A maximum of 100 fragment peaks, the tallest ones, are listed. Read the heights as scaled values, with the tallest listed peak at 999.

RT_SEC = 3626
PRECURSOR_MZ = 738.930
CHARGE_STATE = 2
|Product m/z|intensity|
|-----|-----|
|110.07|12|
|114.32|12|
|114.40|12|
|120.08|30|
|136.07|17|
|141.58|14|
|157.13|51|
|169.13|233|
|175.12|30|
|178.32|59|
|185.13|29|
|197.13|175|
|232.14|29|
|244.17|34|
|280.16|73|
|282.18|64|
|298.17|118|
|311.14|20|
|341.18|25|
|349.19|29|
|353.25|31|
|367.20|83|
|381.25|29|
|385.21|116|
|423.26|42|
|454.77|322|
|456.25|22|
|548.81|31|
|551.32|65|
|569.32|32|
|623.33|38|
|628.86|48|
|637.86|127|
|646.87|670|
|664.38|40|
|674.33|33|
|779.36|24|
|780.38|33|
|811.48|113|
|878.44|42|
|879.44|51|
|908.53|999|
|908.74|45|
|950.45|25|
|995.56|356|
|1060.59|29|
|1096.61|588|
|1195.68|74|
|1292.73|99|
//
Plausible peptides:
1. ALPVTSPPVQAAIGR - 99%
Chemical formula: C66H113N19O19; Explained intensity: 85%; Protein: BY PROTMAP: gi|472581895|gb|EMS19603.1| BTB domain and ankyrin repeat containing protein [Rhodosporidium toruloides NP11] gi|647394941|emb|CDR36176.1| RHTO0S01e15918g1_1 [Rhodosporidium toruloides] (FGENESH: predicted gene_1.729, A0A0K3C7R2); Residues: 1112-1126
Peak assignments: 908.53 [y9], 646.87 [y13++], 1096.61 [y11], 995.56 [y10], 454.77 [y9++], 169.13 [int(PV-CO)], 197.13 [int(PV)], 637.86 [y13-H2O++], 298.17 [int(PVT)], 385.21 [int(PVTS)], 811.48 [y8], 1292.73 [y13], 1195.68 [y12], 280.16 [int(PVT-H2O)], 551.32 [b6-H2O], 282.18 [b3], 157.13 [a2], 569.32 [b6], 353.25 [a4], 548.81 [y11++], 175.12 [y1], 185.13 [b2], 232.14 [y2], 381.25 [b4]

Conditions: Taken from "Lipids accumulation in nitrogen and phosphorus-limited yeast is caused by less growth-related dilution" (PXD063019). Species in the dataset: Yarrowia lipolytica and Rhodotorula toruloides. Recorded for this sample: strain: IFO0880; material: cells; method: label-free data-dependent acquisition, Orbitrap Fusion Lumos. The sample was digested using trypsin. The fragmentation method was HCD.